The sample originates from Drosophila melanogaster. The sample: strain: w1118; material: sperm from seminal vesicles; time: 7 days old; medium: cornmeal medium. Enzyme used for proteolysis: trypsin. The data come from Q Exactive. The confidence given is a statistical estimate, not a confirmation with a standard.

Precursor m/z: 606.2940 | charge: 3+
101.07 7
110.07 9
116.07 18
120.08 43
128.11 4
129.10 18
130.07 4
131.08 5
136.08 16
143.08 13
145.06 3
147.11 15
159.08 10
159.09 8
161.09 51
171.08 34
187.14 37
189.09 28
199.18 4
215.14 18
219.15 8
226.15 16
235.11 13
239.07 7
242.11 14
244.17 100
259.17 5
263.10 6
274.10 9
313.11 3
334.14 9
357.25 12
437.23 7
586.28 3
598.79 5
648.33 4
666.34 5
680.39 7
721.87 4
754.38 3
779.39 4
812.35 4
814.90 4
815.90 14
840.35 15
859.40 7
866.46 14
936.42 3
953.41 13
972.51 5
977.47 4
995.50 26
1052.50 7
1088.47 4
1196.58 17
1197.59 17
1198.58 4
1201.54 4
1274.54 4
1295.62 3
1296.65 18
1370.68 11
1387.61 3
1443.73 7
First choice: TSADFVDC[+57.0215]QLHWIPK
Confidence in the match: 99%
Matched intensity: 60%
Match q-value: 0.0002
Stretches of unproven order: T1-S2, D7-L10
Annotation: {"244.17": "y2", "161.09": "a2", "120.08": "immonium F", "171.08": "b2-18", "189.09": "b2", "129.10": "y1-18", "1197.59": "y9 M+1", "1196.58": "y9", "226.15": "y2-18", "147.11": "y1", "242.11": "b3-18", "235.11": "int(DF-28)", "357.25": "y3", "159.08": "int(SA)", "334.14": "int(ADF)", "110.07": "immonium H", "274.10": "int(SAD)", "159.09": "immonium W", "101.07": "immonium Q", "680.39": "y5", "437.23": "int(LHW)", "263.10": "int(DF)", "598.79": "y9^2", "131.08": "int(SA-28)", "648.33": "y10^2", "814.90": "y13^2", "1274.54": "b11", "721.87": "y11^2", "779.39": "y12^2"}